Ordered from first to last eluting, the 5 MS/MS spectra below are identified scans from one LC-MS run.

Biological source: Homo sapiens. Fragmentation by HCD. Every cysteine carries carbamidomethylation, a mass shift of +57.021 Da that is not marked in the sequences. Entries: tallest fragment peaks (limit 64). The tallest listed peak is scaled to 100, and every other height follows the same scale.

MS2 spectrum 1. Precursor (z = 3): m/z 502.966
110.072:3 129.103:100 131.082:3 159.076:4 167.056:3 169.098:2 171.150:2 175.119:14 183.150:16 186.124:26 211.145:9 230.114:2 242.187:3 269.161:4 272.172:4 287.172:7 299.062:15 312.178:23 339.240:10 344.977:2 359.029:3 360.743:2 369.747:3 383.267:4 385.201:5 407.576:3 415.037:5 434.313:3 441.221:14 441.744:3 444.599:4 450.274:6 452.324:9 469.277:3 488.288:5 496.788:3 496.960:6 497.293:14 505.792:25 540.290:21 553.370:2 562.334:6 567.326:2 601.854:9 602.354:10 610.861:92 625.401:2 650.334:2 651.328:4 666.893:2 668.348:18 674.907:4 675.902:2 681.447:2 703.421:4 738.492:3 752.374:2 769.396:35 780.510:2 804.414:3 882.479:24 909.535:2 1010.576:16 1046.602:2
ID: TGKPIKLTQVEHR
Estimated confidence: very high, 99%
Modified residues: none
Calculated monoisotopic mass: 1505.8678 Da
Source protein: Pigment epithelium-derived factor (SERPINF1, P36955)
Location: 347-359
What each peak is: H immonium = 110.072 | a2+ = 131.082 | b2+ = 159.076 | y1+ = 175.119 | int PI-CO = 183.150 | int GK = 186.124 | int PI = 211.145 | int TQ = 230.114 | int IK = 242.187 | b3-H2O+ = 269.161 | b3+ = 287.172 | y2+ = 312.178 | int KPI = 339.240 | b7-H2O++ = 360.743 | b7++ = 369.747 | y6++ = 385.201 | y10+++ = 407.576 | y3+ = 441.221 | y7++ = 441.744 | y11+++ = 450.274 | int PIKL = 452.324 | y8-H2O++ = 496.788 | precursor-H2O+++ = 496.960 | precursor-NH3+++ = 497.293 | y8++ = 505.792 | y4+ = 540.290 | int PIKLT = 553.370 | y9++ = 562.334 | y10-H2O++ = 601.854 | y10-H2O++ 13C = 602.354 | y10++ = 610.861 | b6+ = 625.401 | y5-H2O+ = 650.334 | y5-NH3+ = 651.328 | b12++ = 666.893 | y5+ = 668.348 | y11++ = 674.907 | y12++ = 703.421 | b7+ = 738.492 | y6-NH3+ = 752.374 | y6+ = 769.396 | y7+ = 882.479 | y8+ = 1010.576

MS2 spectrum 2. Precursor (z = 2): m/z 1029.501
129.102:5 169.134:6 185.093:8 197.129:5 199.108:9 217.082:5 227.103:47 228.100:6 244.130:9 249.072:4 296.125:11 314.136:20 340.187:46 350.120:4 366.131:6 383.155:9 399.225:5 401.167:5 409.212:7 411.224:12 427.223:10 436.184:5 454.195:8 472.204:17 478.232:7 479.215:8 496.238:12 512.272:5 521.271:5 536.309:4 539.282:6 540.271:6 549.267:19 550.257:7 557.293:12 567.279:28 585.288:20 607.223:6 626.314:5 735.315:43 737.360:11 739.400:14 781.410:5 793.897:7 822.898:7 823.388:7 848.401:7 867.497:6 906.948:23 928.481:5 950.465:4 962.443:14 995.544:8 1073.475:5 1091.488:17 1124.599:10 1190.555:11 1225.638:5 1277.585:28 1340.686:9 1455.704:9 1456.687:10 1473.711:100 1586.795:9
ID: ASSPELPVSVENIKQETDD
Estimated confidence: very high, 99%
Modified residues: none
Calculated monoisotopic mass: 2056.9801 Da
Source protein: Lethal(3)malignant brain tumor-like protein 2 (L3MBTL2, Q969R5)
Location: 687-705
What each peak is: int PV-CO = 169.134 | int SP = 185.093 | int PV = 197.129 | int PE-CO = 199.108 | int TD = 217.082 | int PE = 227.103 | b3-H2O+ = 228.100 | y2+ = 249.072 | int SPE-H2O = 296.125 | int SPE = 314.136 | int PEL = 340.187 | y3+ = 350.120 | int SSPE = 401.167 | b5-H2O+ = 454.195 | b5+ = 472.204 | int PVSVE = 512.272 | int PELPV = 536.309 | a6+ = 557.293 | b6-H2O+ = 567.279 | b6+ = 585.288 | y5+ = 607.223 | int PVSVEN = 626.314 | y6+ = 735.315 | y13++ = 737.360 | b8+ = 781.410 | y14++ = 793.897 | y7+ = 848.401 | y16++ = 906.948 | y17++ = 950.465 | y8+ = 962.443 | y9-H2O+ = 1073.475 | y9+ = 1091.488 | y10+ = 1190.555 | y11+ = 1277.585 | y13-H2O+ = 1455.704 | y13-NH3+ = 1456.687 | y13+ = 1473.711 | y14+ = 1586.795

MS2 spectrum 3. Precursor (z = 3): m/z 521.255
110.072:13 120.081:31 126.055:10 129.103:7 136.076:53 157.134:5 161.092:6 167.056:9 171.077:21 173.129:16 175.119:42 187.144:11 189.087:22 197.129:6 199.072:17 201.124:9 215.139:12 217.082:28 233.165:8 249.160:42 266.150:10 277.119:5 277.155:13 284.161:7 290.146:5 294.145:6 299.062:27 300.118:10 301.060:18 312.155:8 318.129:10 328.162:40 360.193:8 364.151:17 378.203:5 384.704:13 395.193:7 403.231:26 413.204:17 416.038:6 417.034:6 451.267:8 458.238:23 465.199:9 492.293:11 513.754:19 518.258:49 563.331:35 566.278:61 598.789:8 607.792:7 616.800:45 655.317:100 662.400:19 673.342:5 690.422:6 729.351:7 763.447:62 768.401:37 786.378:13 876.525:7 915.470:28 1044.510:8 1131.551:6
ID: ESLTSEFIHDIDR
Estimated confidence: very high, 99%
Modified residues: none
Calculated monoisotopic mass: 1560.7420 Da
Source protein: Pigment epithelium-derived factor (SERPINF1, P36955)
Location: 291-303
What each peak is: H immonium = 110.072 | F immonium = 120.081 | int SL-CO = 173.129 | y1+ = 175.119 | int LT-CO = 187.144 | a2+ = 189.087 | int LT-H2O = 197.129 | b2-H2O+ = 199.072 | int SL = 201.124 | int LT = 215.139 | b2+ = 217.082 | int EF = 277.119 | y2+ = 290.146 | int TSE-H2O = 300.118 | b3-H2O+ = 312.155 | int TSE = 318.129 | y5++ = 328.162 | int SEF = 364.151 | y6++ = 384.704 | y3+ = 403.231 | b4-H2O+ = 413.204 | y7++ = 458.238 | int TSEF = 465.199 | b9-H2O++ = 513.754 | y4+ = 518.258 | y9++ = 566.278 | y10-H2O++ = 607.792 | y10++ = 616.800 | y5+ = 655.317 | y11++ = 673.342 | y6+ = 768.401 | y7+ = 915.470 | b9+ = 1044.510 | y9+ = 1131.551

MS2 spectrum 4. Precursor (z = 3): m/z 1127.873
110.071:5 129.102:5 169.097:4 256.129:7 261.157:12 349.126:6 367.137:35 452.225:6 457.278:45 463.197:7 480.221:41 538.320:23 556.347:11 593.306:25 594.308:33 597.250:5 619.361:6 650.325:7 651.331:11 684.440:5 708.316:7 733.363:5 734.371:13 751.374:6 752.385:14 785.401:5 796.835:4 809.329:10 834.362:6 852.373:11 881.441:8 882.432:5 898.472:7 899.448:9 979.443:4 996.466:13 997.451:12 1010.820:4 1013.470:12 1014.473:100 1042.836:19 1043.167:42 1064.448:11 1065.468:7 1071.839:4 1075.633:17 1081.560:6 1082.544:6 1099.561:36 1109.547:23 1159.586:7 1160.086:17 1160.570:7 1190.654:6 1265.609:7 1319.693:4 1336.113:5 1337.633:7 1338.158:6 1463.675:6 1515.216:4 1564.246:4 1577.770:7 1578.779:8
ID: PASPPEEGSPDPDSTGALVEEEDPFFKVPVNK
Estimated confidence: high, 90%
Modified residues: none
Calculated monoisotopic mass: 3380.5936 Da
Source protein: Pigment epithelium-derived factor (SERPINF1, P36955)
Location: 22-53
What each peak is: y1-H2O+ = 129.102 | b2+ = 169.097 | b3+ = 256.129 | y2+ = 261.157 | y4+ = 457.278 | y9++ = 538.320 | y5+ = 556.347 | int PPEEGS = 597.250 | int PFFKV = 619.361 | y6+ = 684.440 | b7+ = 708.316 | b9-H2O+ = 834.362 | b9+ = 852.373 | y29+++ = 1042.836 | y29+++ 13C = 1043.167 | b11+ = 1064.448 | y30+++ = 1071.839 | y9+ = 1075.633 | y21++ = 1159.586 | y21++ 13C = 1160.086 | y10+ = 1190.654 | y23++ = 1265.609 | y11+ = 1319.693 | y25++ = 1337.633 | y28++ = 1515.216 | y13+ = 1577.770 | y13+ 13C = 1578.779

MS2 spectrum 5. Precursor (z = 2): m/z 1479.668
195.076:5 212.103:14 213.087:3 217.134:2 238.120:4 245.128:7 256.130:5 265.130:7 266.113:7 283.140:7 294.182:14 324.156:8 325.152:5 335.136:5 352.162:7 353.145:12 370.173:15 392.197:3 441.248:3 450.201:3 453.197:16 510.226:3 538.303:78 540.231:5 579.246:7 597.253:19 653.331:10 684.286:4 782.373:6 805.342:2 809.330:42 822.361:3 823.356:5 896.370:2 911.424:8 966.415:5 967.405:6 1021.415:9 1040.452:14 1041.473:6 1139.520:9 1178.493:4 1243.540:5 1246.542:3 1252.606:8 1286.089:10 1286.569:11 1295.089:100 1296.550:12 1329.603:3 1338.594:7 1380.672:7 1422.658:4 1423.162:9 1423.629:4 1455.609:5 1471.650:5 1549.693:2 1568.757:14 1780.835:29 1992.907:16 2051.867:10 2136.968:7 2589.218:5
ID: NPASPPEEGSPDPDSTGALVEEEDPFFK
Estimated confidence: very high, 99%
Modified residues: none
Calculated monoisotopic mass: 2957.3091 Da
Source protein: Pigment epithelium-derived factor (SERPINF1, P36955)
Location: 21-48
What each peak is: b2-NH3+ = 195.076 | b2+ = 212.103 | int PD = 213.087 | int PF-CO = 217.134 | int PAS-H2O = 238.120 | int PF = 245.128 | int PAS = 256.130 | b3-H2O+ = 265.130 | b3-NH3+ = 266.113 | b3+ = 283.140 | y2+ = 294.182 | int PPE = 324.156 | b4-H2O+ = 352.162 | b4-NH3+ = 353.145 | b4+ = 370.173 | int PFF = 392.197 | y3+ = 441.248 | b5-NH3+ = 450.201 | int PPEE = 453.197 | y4+ = 538.303 | int PPEEGS = 597.253 | y5+ = 653.331 | y6+ = 782.373 | b8-NH3+ = 805.342 | b8+ = 822.361 | y7+ = 911.424 | b10+ = 966.415 | y8+ = 1040.452 | y9+ = 1139.520 | b12+ = 1178.493 | y23++ = 1246.542 | y10+ = 1252.606 | y24-H2O++ = 1286.089 | y24-NH3++ = 1286.569 | y24++ = 1295.089 | y25-H2O++ = 1329.603 | y25++ = 1338.594 | y12+ = 1380.672 | y27++ = 1422.658 | y27++ 13C = 1423.162 | y14+ = 1568.757 | y16+ = 1780.835 | y18+ = 1992.907 | y20+ = 2136.968